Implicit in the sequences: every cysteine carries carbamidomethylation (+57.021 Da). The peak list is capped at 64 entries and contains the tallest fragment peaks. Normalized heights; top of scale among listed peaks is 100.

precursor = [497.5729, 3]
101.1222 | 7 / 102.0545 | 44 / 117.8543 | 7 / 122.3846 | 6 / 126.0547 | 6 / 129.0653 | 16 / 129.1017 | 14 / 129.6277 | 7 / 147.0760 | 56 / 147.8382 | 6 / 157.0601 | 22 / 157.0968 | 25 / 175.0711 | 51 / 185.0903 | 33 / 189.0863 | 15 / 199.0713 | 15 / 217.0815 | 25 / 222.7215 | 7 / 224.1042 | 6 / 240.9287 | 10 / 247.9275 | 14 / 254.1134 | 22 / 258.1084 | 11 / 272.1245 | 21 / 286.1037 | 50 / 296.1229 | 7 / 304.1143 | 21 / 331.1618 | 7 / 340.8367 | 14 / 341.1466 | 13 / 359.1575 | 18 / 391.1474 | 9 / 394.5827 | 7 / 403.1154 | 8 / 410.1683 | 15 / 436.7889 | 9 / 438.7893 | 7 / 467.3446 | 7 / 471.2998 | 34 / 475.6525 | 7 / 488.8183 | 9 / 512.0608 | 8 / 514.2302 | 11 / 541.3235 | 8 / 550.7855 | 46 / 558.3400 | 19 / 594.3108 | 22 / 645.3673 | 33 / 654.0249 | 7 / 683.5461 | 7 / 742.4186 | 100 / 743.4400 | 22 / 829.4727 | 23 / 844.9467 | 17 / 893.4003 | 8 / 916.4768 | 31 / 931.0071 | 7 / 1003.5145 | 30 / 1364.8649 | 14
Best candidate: SSESPSSSPSSPARK (high)
Modifications: none; Mass error: -2.7 ppm; Share of listed intensity explained: 69%; Bonds covered: 9 of 14; Protein's organism: Homo sapiens
What each peak is:
102.05: imm(E)
129.10: y1-H2O
147.08: a2
157.06: b2-H2O
157.10: internal SP-CO
175.07: b2
185.09: internal SP
189.09: internal SE-CO
199.07: internal SE-H2O
217.08: internal SE
254.11: internal SPS-H2O
272.12: internal SPS
286.10: b3-H2O
304.11: b3
359.16: internal SPSS
391.15: b4
471.30: y4
550.79: y11^2
558.34: y5
594.31: y12^2
645.37: y6
742.42: y7
916.48: y9
1003.51: y10

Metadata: The sample analysed here came from Homo sapiens. Enzyme: trypsin. How were the ions fragmented? By HCD.